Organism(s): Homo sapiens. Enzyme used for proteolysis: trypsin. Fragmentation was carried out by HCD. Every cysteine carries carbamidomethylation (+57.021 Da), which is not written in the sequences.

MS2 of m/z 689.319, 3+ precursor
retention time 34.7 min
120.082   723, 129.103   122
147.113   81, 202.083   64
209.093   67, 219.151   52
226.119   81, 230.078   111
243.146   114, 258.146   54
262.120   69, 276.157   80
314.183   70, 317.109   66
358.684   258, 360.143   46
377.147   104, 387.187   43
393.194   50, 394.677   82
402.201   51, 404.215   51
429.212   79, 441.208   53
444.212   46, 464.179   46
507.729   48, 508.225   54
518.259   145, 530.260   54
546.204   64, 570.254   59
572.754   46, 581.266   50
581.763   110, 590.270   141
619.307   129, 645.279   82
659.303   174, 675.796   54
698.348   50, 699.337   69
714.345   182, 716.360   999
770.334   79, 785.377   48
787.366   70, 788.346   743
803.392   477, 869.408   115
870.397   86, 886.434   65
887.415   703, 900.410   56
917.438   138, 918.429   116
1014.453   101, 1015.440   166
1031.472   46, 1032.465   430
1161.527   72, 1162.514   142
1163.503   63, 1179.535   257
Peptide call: NKADTEEVFN(+0.98)NSPTNQEK (70%) / NKADTEEVFNN(+0.98)SPTNQEK (25%)
Localization is not certain.
Source protein: Probable methyltransferase-like protein 25 (METTL25, Q8N6Q8)
Residues: 254-271
Organism: Homo sapiens
Peak annotations, assuming the first:
- 716.360: y_6
- 788.346: b_7
- 120.082: Imm-F
- 887.415: b_8
- 803.392: y_7
- 1032.465: y_9
- 358.684: y_6^2
- 1179.535: y_10
- 659.303: b_6
- 1015.440: y_9-NH3
- 518.259: y_4
- 1162.514: y_10-NH3
- 590.270: y_10^2
- 917.438: y_8
- 619.307: y_5
- 129.103: y_1-H2O
- 869.408: b_8-H2O
- 243.146: b_2
- 230.078: int. N(+0.98)N
- 581.763: y_10-NH3^2
- 377.147: int. FN(+0.98)N
- 1014.453: y_9-H2O
- 394.677: b_7^2
- 147.113: y_1
- 226.119: b_2-NH3
- 276.157: y_2
- 770.334: b_7-H2O
- 429.212: b_4
- 1161.527: y_10-H2O
- 314.183: b_3
- 699.337: y_6-NH3
- 317.109: int. N(+0.98)NS
- 202.083: int. NS
- 570.254: int. PTNQE
- 900.410: y_8-NH3
- 258.146: y_2-H2O
- 530.260: b_5
- 508.225: y_9-NH3^2
- 675.796: b_12^2
- 441.208: int. PTNQ
- 402.201: y_7^2
- 404.215: y_3
- 393.194: y_7-H2O^2
- 581.266: y_10-H2O^2
- 698.348: y_6-H2O
- 507.729: y_9-H2O^2
- 785.377: y_7-H2O
- 464.179: int. FN(+0.98)NS
- 444.212: b_8^2
- 360.143: int. TEE
- 387.187: y_3-NH3